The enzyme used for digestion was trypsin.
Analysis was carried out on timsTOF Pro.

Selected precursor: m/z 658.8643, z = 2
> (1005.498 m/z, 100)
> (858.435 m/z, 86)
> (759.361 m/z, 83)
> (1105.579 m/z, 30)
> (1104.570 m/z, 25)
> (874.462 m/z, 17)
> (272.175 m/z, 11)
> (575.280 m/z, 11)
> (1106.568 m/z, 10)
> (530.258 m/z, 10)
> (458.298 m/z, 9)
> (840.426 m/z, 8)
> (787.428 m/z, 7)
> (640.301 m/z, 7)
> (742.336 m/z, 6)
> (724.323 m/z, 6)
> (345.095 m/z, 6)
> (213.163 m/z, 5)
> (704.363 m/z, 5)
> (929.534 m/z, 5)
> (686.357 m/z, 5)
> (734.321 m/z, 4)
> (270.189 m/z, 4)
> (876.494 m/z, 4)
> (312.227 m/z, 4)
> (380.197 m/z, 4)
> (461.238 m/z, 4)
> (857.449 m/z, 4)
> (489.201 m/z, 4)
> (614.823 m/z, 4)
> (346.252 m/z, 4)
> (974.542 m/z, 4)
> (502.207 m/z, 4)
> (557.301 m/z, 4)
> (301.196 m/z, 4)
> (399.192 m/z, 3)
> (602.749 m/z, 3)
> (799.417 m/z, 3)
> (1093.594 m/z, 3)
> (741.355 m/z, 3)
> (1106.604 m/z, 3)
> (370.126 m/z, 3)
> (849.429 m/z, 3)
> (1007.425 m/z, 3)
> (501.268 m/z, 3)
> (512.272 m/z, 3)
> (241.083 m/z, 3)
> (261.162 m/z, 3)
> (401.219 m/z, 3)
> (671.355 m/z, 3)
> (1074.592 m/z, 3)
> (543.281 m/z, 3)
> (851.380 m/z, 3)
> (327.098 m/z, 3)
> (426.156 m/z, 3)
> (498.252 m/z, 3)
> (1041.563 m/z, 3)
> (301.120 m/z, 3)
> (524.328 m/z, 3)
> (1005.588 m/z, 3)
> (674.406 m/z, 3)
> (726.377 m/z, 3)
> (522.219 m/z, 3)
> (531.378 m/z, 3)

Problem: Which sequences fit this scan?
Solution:
- VLVFVTQEEPR, probability 99%

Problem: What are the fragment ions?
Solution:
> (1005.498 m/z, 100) y8
> (858.435 m/z, 86) y7
> (759.361 m/z, 83) y6
> (1105.579 m/z, 30) y9 isotope
> (1104.570 m/z, 25) y9
> (874.462 m/z, 17) ?
> (272.175 m/z, 11) y2
> (575.280 m/z, 11) ?
> (1106.568 m/z, 10) ?
> (530.258 m/z, 10) y4
> (458.298 m/z, 9) ?
> (840.426 m/z, 8) y7-H2O
> (787.428 m/z, 7) ?
> (640.301 m/z, 7) y5-H2O
> (742.336 m/z, 6) y6-NH3
> (724.323 m/z, 6) ?
> (345.095 m/z, 6) ?
> (213.163 m/z, 5) b2
> (704.363 m/z, 5) ?
> (929.534 m/z, 5) ?
> (686.357 m/z, 5) ?
> (734.321 m/z, 4) ?
> (270.189 m/z, 4) ?
> (876.494 m/z, 4) ?
> (312.227 m/z, 4) b3
> (380.197 m/z, 4) ?
> (461.238 m/z, 4) ?
> (857.449 m/z, 4) ?
> (489.201 m/z, 4) ?
> (614.823 m/z, 4) ?
> (346.252 m/z, 4) ?
> (974.542 m/z, 4) ?
> (502.207 m/z, 4) ?
> (557.301 m/z, 4) ?
> (301.196 m/z, 4) ?
> (399.192 m/z, 3) ?
> (602.749 m/z, 3) ?
> (799.417 m/z, 3) ?
> (1093.594 m/z, 3) ?
> (741.355 m/z, 3) y6-H2O
> (1106.604 m/z, 3) ?
> (370.126 m/z, 3) ?
> (849.429 m/z, 3) ?
> (1007.425 m/z, 3) ?
> (501.268 m/z, 3) ?
> (512.272 m/z, 3) ?
> (241.083 m/z, 3) ?
> (261.162 m/z, 3) ?
> (401.219 m/z, 3) y3
> (671.355 m/z, 3) ?
> (1074.592 m/z, 3) ?
> (543.281 m/z, 3) ?
> (851.380 m/z, 3) ?
> (327.098 m/z, 3) ?
> (426.156 m/z, 3) ?
> (498.252 m/z, 3) ?
> (1041.563 m/z, 3) ?
> (301.120 m/z, 3) ?
> (524.328 m/z, 3) ?
> (1005.588 m/z, 3) ?
> (674.406 m/z, 3) ?
> (726.377 m/z, 3) ?
> (522.219 m/z, 3) ?
> (531.378 m/z, 3) ?

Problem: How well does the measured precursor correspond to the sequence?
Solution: Compared with the calculated m/z (658.8641), the error amounts to +0.3 ppm.